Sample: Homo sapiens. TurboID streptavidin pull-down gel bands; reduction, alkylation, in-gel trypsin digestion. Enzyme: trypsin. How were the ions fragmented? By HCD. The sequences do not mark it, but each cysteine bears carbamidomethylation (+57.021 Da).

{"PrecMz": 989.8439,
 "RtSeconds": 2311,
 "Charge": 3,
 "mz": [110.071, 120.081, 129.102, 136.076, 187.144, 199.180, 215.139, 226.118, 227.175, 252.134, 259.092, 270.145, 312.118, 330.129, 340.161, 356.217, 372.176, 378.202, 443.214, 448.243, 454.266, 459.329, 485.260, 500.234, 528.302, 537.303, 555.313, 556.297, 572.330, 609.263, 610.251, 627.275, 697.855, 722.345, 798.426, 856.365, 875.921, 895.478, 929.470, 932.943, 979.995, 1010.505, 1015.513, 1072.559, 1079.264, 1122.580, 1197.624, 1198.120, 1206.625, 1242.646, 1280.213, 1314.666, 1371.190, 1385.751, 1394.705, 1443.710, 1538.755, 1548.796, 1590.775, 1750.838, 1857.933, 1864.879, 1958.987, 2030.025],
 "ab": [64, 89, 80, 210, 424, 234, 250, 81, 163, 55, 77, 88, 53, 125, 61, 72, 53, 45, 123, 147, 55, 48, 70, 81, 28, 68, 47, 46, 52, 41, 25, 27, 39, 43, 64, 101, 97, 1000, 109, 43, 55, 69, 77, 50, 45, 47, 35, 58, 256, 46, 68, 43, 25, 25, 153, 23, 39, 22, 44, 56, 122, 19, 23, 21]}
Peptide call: IIEEAPATIATPAVFEHMEQCAVKLAK
Probability correct: 90%
Bonds covered: 12 of 26
From protein: Acetyl-CoA carboxylase 1 (ACACA, Q13085)
Residues: 387-413
Organism: Homo sapiens
Precursor neutral mass: 2966.510 Da
Order not shown by the fragments: P6-A7, T8-I9, P12-V14, H17-V23, K24-K27
Ions assigned:
* 110.071 = imm H
* 120.081 = imm F
* 129.102 = y1-H2O
* 199.180 = a2
* 227.175 = b2
* 252.134 = int. PAT-H2O
* 270.145 = int. PAT
* 312.118 = int. EEA-H2O
* 330.129 = int. EEA
* 356.217 = b3
* 372.176 = int. IEE
* 443.214 = int. IEEA
* 454.266 = int. PATIA
* 459.329 = y4
* 485.260 = b4
* 528.302 = a5
* 555.313 = int. PATIAT
* 556.297 = b5
* 929.470 = y16 2+
* 979.995 = y17 2+
* 1015.513 = y18 2+
* 1122.580 = y20 2+
* 1197.624 = y22-H2O 2+
* 1198.120 = y22-NH3 2+
* 1206.625 = y22 2+
* 1314.666 = y11
* 1371.190 = y25 2+
* 1443.710 = y12
* 1590.775 = y13
* 1857.933 = y16
* 1958.987 = y17
* 2030.025 = y18